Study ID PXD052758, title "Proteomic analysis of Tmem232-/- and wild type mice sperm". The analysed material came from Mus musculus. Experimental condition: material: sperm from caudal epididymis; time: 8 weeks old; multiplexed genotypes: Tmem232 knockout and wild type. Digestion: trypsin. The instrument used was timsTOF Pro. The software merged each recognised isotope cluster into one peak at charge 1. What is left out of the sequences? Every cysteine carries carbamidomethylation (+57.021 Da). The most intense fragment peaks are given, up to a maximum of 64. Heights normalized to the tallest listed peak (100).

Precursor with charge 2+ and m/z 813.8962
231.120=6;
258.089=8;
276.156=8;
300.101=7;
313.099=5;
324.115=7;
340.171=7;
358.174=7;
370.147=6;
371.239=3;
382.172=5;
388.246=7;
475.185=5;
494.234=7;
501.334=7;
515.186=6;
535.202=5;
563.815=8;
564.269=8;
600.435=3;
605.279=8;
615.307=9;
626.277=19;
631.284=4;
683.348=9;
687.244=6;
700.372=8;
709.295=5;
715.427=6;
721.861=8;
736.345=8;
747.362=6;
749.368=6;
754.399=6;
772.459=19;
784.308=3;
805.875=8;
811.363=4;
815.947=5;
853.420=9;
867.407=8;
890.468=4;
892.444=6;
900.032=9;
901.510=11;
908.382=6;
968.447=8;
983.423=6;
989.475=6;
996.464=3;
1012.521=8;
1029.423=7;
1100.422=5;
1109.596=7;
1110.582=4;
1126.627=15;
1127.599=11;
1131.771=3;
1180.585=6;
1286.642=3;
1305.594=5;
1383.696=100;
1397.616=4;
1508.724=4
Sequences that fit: {"ENPCPEQGDVIQIK": "98%"}
Formula: C68H111N19O25S
Monoisotopic mass: 1625.7719 Da
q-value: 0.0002
Protein match: Negative elongation factor A (Nelfa, Q8BG30)
Organism: Mus musculus
Precursor neutral mass: 1625.778 Da
Interpreted peaks:
231.120=6 = none;
258.089=8 = none;
276.156=8 = none;
300.101=7 = none;
313.099=5 = none;
324.115=7 = b3-NH3;
340.171=7 = none;
358.174=7 = none;
370.147=6 = none;
371.239=3 = none;
382.172=5 = none;
388.246=7 = none;
475.185=5 = none;
494.234=7 = none;
501.334=7 = y4;
515.186=6 = none;
535.202=5 = none;
563.815=8 = y10++;
564.269=8 = none;
600.435=3 = none;
605.279=8 = none;
615.307=9 = none;
626.277=19 = internal PEQGDV;
631.284=4 = none;
683.348=9 = y12-H2O++;
687.244=6 = none;
700.372=8 = none;
709.295=5 = none;
715.427=6 = y6;
721.861=8 = none;
736.345=8 = none;
747.362=6 = none;
749.368=6 = y13++;
754.399=6 = none;
772.459=19 = y7;
784.308=3 = none;
805.875=8 = none;
811.363=4 = none;
815.947=5 = none;
853.420=9 = none;
867.407=8 = none;
890.468=4 = none;
892.444=6 = none;
900.032=9 = none;
901.510=11 = none;
908.382=6 = none;
968.447=8 = none;
983.423=6 = none;
989.475=6 = none;
996.464=3 = none;
1012.521=8 = y9-NH3;
1029.423=7 = none;
1100.422=5 = none;
1109.596=7 = y10-NH3;
1110.582=4 = none;
1126.627=15 = y10;
1127.599=11 = none;
1131.771=3 = none;
1180.585=6 = none;
1286.642=3 = y11;
1305.594=5 = none;
1383.696=100 = y12;
1397.616=4 = none;
1508.724=4 = none